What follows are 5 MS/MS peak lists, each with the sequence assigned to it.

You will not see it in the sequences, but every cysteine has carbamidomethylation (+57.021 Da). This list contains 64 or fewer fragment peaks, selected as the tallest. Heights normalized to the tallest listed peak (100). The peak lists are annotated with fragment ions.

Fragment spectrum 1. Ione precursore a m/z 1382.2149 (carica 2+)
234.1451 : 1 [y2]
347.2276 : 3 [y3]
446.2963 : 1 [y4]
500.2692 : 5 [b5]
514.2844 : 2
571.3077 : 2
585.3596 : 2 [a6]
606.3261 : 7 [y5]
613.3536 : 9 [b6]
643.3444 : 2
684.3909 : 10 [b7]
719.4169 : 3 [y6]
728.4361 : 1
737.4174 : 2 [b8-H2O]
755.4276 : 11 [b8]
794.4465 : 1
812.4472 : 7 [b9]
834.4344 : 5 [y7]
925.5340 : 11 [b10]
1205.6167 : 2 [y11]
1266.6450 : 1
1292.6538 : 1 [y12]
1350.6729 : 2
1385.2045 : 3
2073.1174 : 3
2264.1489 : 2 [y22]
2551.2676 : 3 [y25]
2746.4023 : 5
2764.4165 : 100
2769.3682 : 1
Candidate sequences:
1) LVSEAIAAGIFNDLGSGSNIDLCVISK | 99%
Chemical formula: C120H199N31O41S; Precursor mass error: -0.3 ppm; Share of listed intensity explained: 41%; Protein: Proteasome subunit beta type-7 (Psmb7, P70195); Organism: Mus musculus; Stretches of unproven order: L1-V2, S3-A5, F11-G15, G17-I20, S26-K27

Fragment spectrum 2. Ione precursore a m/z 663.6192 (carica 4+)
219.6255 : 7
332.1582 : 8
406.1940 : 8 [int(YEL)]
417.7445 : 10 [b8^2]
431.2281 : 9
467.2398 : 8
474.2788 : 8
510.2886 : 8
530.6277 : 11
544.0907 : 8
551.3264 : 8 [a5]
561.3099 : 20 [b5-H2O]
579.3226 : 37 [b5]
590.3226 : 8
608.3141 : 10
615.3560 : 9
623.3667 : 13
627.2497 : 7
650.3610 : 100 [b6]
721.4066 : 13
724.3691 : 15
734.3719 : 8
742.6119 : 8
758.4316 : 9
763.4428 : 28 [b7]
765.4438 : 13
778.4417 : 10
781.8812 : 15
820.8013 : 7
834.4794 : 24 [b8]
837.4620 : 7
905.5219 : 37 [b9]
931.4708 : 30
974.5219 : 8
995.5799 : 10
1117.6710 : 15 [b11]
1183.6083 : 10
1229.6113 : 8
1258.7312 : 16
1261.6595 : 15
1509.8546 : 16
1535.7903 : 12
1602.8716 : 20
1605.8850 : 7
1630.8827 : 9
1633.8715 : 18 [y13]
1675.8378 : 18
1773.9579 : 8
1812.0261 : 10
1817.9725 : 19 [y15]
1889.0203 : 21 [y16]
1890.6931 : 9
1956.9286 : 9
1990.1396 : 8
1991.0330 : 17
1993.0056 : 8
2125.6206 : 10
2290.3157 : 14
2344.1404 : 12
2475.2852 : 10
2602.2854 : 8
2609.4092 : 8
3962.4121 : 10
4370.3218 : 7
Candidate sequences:
1) LHNTIALAALVYCVKKVYELYAV | 90%
Chemical formula: C125H199N29O32S; Precursor mass error: -3.0 ppm; Share of listed intensity explained: 39%; Protein: Transmembrane protein 11, mitochondrial (Tmem11, Q8BK08); Organism: Mus musculus; Stretches of unproven order: L1-I5, Y12-V23

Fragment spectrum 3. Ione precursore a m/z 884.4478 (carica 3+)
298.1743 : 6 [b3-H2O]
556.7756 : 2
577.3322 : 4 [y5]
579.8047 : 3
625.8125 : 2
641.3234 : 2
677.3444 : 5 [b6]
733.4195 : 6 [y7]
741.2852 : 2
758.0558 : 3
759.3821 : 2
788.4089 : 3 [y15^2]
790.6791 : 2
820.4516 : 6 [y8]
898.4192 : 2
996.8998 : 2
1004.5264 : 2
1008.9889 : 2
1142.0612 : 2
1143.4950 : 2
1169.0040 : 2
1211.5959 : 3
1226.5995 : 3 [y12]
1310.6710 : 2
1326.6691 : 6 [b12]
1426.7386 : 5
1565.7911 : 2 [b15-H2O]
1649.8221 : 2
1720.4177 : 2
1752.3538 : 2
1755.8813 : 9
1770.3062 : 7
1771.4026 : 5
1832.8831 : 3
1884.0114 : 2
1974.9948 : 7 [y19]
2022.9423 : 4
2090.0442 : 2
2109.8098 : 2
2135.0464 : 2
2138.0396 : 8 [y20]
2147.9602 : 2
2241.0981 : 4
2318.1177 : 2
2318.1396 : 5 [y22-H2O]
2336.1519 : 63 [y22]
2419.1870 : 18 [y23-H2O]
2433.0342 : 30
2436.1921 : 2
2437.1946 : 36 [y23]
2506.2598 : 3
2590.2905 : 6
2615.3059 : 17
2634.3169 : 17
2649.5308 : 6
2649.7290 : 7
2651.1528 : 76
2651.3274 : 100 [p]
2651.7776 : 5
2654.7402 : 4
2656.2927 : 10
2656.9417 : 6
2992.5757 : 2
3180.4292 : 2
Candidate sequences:
1) LTTPTYGDLNHLVSATM(ox)SGVTTSLR | 90%
Chemical formula: C113H187N31O40S; Precursor mass error: -2.1 ppm; Share of listed intensity explained: 50%; Protein: Tubulin beta-6 chain (Tubb6, Q922F4); Organism: Mus musculus; Stretches of unproven order: L1-T2, P4-T5, G7-N10, H11-L12, S14-M17, G19-V20, T21-R25

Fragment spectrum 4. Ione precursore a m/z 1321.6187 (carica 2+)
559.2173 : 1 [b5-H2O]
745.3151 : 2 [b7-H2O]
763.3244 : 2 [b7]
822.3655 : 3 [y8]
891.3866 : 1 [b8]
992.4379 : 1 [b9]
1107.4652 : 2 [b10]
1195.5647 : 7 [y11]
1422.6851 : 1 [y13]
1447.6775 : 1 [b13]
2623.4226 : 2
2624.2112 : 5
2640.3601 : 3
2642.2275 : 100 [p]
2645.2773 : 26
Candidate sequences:
1) CELSSSVQTDINLPYLTM(ox)DASGPK | 90%
Chemical formula: C111H180N28O42S2; Precursor mass error: -0.9 ppm; Share of listed intensity explained: 77%; Protein: Stress-70 protein, mitochondrial (Hspa9, P38647); Organism: Mus musculus; Stretches of unproven order: C1-V7, N12-L13, P14-L16, T17-K24

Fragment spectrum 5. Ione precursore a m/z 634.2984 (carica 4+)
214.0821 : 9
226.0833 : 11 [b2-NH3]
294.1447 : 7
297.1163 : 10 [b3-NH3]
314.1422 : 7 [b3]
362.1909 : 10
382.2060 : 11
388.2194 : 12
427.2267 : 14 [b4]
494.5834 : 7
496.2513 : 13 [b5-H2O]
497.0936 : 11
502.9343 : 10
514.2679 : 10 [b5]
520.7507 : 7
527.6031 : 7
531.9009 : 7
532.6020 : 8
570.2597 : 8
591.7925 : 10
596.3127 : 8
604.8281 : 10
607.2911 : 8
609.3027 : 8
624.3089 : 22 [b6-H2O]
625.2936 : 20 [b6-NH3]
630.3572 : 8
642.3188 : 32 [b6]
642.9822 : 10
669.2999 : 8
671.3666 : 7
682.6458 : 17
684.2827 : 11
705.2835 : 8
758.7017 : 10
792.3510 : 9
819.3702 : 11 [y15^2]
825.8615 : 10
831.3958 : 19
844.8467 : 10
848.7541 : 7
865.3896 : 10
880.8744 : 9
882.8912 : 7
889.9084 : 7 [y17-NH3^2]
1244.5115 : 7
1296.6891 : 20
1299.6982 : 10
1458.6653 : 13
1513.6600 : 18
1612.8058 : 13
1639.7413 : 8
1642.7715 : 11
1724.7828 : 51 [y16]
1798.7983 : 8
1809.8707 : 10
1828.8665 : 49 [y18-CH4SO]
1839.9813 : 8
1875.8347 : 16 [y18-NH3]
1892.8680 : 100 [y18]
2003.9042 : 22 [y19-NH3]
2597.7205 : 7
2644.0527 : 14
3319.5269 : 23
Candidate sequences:
1) QNAISQPASGSTFSHHSM(ox)VSM(ox)LGK | 90%
Chemical formula: C105H168N32O37S2; Precursor mass error: -1.8 ppm; Share of listed intensity explained: 45%; Stretches of unproven order: Q1-A3, P7-A8, G10-K24

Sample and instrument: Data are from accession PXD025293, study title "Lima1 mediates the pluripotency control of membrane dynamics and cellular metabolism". The sample was prepared from Mus musculus. Peptides were generated by digestion with trypsin. Mass spectrometer used: timsTOF Pro. Fragment m/z values are singly charged equivalents where a charge could be assigned, and as recorded otherwise.